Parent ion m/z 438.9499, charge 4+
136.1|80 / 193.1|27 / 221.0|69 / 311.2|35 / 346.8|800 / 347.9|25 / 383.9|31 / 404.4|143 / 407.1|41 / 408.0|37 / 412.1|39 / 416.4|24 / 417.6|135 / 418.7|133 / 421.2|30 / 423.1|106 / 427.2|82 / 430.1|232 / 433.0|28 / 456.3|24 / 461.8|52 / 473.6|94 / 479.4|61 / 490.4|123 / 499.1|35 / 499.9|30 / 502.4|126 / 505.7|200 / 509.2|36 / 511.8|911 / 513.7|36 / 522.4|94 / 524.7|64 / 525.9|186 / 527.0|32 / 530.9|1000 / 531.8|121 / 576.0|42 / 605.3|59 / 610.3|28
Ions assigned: y5++ 346.8 | y6++ 404.4 | y7++ 461.8 | y8++ 490.4 | y9++ 525.9 | y13+++ 511.8 | y14+++ 530.9 | b2+ 221.0 | b8++ 416.4 | b10-H2O++ 522.4 | a2+ 193.1 | a4+ 427.2 | b9++ or y12-H2O+++ 473.6
Shortlist:
1) YGPHTM(ox)AGDDPTRYR (firm)
Modifications: oxidation on M6
Molecular formula: C74H109N23O25S
Theoretical neutral mass: 1751.7686 Da
Matched intensity: 66%
Backbone bonds with an ion: 7 of 14
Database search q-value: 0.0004
Protein: Pyruvate dehydrogenase E1 component subunit alpha (pdhA, P60089)
Position in protein: 270-284
Species: Staphylococcus aureus
Observed mass: 1751.770 Da
Residues the ladder does not order: P3-M6, P11-R15

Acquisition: The sample material stems from Staphylococcus aureus subsp. aureus str. Newman. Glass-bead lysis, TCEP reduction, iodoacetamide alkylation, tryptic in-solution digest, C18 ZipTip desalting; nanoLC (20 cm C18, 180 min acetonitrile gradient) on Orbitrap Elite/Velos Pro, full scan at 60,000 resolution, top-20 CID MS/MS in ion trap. Sample conditions: strain: Newman; material: cells; medium: chemically defined medium without methionine; treatment: methionine addition after methionine deprivation; dose: 10 mM methionine; time: 60 min after methionine addition; method: Orbitrap Elite, label-free. The proteins had been digested by trypsin. The data were collected using CID fragmentation. The fragment scans are low resolution (about ±0.5 m/z).